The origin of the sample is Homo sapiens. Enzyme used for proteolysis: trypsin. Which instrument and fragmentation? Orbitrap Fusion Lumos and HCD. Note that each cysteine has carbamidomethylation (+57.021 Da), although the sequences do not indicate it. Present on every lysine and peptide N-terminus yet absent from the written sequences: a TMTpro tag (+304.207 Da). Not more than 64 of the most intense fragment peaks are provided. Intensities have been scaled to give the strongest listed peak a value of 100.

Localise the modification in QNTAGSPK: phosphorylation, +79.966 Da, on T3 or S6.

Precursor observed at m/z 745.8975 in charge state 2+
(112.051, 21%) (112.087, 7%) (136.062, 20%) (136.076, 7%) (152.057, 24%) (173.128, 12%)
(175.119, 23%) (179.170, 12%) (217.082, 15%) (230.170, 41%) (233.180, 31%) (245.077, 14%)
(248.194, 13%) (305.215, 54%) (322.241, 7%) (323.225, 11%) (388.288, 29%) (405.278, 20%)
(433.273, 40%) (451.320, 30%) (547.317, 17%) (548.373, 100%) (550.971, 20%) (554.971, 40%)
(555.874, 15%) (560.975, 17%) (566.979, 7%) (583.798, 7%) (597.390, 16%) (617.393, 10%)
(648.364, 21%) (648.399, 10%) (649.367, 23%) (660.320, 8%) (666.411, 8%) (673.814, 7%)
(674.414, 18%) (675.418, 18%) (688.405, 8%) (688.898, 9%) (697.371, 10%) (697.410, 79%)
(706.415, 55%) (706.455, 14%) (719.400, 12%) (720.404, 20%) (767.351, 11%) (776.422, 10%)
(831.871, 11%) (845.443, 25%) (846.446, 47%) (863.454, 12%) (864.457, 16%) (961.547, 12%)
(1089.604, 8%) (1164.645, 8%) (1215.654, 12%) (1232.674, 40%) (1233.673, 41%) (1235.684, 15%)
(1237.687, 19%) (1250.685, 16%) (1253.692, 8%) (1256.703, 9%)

Modification site S6, peptide QNTAGS[Phospho]PK. The ion evidence from b3 at 648.364, b4 at 719.400 and b5 at 776.422 matches a modified S6 and not a modification on T3.

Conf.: very high, 99%
Assigned peaks: 548.373: y2 | 305.215: cleaved tag | 433.273: b1 | 451.320: y1 | 845.443: b6-H3PO4 | 648.364: b3 | 405.278: a1 | 674.414: y4-H3PO4 | 547.317: b2 | 719.400: b4 | 617.393: y3-H3PO4 | 776.422: b5